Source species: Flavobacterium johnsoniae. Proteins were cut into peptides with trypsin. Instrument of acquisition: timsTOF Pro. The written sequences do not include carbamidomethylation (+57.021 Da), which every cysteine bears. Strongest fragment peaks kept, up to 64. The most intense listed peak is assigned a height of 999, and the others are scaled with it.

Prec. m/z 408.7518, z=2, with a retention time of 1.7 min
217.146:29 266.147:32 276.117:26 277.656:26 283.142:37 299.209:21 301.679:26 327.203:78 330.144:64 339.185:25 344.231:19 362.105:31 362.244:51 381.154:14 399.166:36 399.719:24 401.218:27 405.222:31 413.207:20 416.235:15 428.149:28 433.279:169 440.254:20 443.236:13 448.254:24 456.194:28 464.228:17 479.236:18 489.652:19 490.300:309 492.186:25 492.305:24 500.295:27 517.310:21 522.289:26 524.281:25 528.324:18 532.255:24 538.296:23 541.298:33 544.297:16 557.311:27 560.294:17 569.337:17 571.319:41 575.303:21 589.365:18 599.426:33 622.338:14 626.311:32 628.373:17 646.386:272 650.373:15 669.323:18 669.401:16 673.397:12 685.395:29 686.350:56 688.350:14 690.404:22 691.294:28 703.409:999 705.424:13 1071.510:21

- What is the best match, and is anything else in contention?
  1) LGGVGASKK	confident

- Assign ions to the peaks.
  * 362.24 = y3
* 433.28 = y4
* 217.15 = y4^2
* 490.30 = y5
* 589.37 = y6
* 646.39 = y7
* 703.41 = y8
* 327.20 = b4
* 344.23 = y3-18
* 628.37 = y7-18
* 685.40 = y8-18
* 524.28 = b7-18
* 299.21 = a4

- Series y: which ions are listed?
  y3, y4, y5, y6, y7 and y8.

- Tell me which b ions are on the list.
  b4.